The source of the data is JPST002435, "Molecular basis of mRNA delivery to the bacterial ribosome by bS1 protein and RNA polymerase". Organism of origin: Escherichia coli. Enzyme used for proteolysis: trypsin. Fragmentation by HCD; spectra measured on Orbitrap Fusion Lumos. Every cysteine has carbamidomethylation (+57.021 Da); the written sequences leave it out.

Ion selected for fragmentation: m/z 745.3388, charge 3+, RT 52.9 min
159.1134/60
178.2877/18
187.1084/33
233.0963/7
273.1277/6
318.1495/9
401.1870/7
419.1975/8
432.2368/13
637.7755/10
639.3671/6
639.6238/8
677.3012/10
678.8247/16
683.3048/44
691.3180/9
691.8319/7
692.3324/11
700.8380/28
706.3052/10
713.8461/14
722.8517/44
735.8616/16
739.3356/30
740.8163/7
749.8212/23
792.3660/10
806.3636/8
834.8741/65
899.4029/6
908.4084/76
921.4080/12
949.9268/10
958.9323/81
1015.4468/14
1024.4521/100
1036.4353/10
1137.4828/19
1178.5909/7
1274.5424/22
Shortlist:
1. SVMTFGISHHTDETGSDAWR [very strong]
Chemical formula: C95H140N28O33S
Precursor mass error: +3.9 ppm
Bond coverage: 14 of 19
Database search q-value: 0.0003
Source protein: Delta-aminolevulinic acid dehydratase (hemB, P0ACB2)
Taxon: Escherichia coli
Neutral mass: 2232.995 Da
Order not shown by the fragments: S1-V2, G15-D17, A18-R20
Fragment annotation:
ion	m/z
a2	159.1134
b2	187.1084
int. MT	233.0963
b3	318.1495
b4-H2O	401.1870
b4	419.1975
y3	432.2368
y11(2+)	637.7755
y17(3+)	639.6238
y18(3+)	683.3048
y6	691.3180
y12(2+)	706.3052
precursor-H2O(3+)	739.3356
y13-H2O(2+)	740.8163
y13(2+)	749.8212
y7	792.3660
y14(2+)	806.3636
y15(2+)	834.8741
y16-H2O(2+)	899.4029
y16(2+)	908.4084
y8	921.4080
y17-H2O(2+)	949.9268
y17(2+)	958.9323
y18-H2O(2+)	1015.4468
y18(2+)	1024.4521
y9	1036.4353
y10	1137.4828
y11	1274.5424